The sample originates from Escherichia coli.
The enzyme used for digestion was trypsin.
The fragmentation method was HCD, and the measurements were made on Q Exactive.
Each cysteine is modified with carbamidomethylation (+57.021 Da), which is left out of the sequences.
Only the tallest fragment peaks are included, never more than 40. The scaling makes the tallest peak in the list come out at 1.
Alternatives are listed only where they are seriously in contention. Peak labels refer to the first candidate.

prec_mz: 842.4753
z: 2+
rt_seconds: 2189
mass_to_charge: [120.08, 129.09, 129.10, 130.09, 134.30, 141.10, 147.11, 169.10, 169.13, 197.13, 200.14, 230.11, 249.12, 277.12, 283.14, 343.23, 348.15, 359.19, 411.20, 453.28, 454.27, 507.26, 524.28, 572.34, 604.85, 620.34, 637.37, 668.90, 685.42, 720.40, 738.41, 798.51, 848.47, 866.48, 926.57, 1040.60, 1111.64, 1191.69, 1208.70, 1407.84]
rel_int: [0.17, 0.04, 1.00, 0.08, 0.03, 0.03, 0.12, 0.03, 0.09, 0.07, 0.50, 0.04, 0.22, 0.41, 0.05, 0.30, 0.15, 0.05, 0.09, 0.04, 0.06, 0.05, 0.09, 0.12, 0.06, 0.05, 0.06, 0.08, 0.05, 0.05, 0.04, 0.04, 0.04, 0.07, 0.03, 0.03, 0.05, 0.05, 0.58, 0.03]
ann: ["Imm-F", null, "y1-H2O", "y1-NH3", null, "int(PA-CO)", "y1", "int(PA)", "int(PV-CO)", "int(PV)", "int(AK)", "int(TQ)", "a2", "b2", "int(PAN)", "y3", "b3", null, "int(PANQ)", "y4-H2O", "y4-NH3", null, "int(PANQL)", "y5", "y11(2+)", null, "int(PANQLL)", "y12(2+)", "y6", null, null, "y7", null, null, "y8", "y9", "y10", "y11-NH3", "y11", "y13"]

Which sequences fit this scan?
FEAKPANQLLTQPVK
Estimated confidence: confident
Alternatives: nothing close

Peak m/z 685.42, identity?
What appears at m/z 685.42 is y6, namely the last 6 residues (LTQPVK), charge 1+.

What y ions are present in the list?
y1, y3, y5, y6, y7, y8, y9, y10, y11, y12 and y13.

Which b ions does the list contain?
b2 and b3.

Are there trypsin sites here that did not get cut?
It has none.